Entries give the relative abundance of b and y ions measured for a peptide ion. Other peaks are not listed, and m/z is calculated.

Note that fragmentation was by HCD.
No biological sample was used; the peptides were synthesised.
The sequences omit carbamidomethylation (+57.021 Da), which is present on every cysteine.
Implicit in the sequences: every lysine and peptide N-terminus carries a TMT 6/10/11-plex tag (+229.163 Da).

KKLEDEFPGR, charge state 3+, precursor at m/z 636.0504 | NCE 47
175.119 98 y1
232.140 9 y2
294.218 2 b1++
329.193 63 y3
472.847 6 b2++
476.262 79 y4
529.389 4 b3++
587.428 22 b1
593.910 11 b4++
605.304 100 y5
651.423 72 b5++
715.945 11 b6++
720.331 19 y6
849.374 7 y7
962.458 9 y8

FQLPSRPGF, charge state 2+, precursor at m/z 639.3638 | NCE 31
166.086 3 y1
223.108 2 y2
320.160 63 y3
377.239 39 b1
476.262 3 y4
479.787 100 b6++
505.297 60 b2
528.314 2 b7++
556.824 8 b8++
563.294 3 y5
618.381 91 b3
660.346 55 y6
715.434 2 b4
773.430 22 y7
802.466 12 b5
901.489 32 y8
958.567 3 b6

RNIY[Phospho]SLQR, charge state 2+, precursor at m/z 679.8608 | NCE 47
175.119 100 y1
303.178 47 y2
386.271 14 b1
416.262 4 y3
428.718 13 b4++
472.234 7 b5++
500.314 6 b2
503.294 6 y4
613.398 3 b3
746.323 3 y5
859.407 4 y6
973.450 3 y7

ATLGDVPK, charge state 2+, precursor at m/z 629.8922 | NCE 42
301.207 30 b1
376.276 23 y1
402.255 28 b2
473.328 100 y2
515.339 10 b3
572.397 25 y3
687.387 83 b5
744.445 8 y5
786.456 16 b6
857.529 3 y6
958.577 4 y7

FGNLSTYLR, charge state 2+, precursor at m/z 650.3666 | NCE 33
175.119 100 y1
288.203 7 y2
377.239 29 b1
548.303 21 b3
552.314 4 y4
639.346 14 y5
661.387 21 b4
748.419 23 b5
752.430 7 y6
849.467 45 b6
866.473 6 y7
923.495 39 y8
1012.530 33 b7
1125.614 21 b8

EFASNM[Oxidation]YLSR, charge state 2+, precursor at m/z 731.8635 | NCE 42
175.119 86 y1
262.151 21 y2
359.213 100 b1
375.235 12 y3
479.227 4 y8++
506.281 55 b2
538.298 21 y4
577.318 44 b3
664.350 48 b4
778.393 60 b5
925.429 4 b6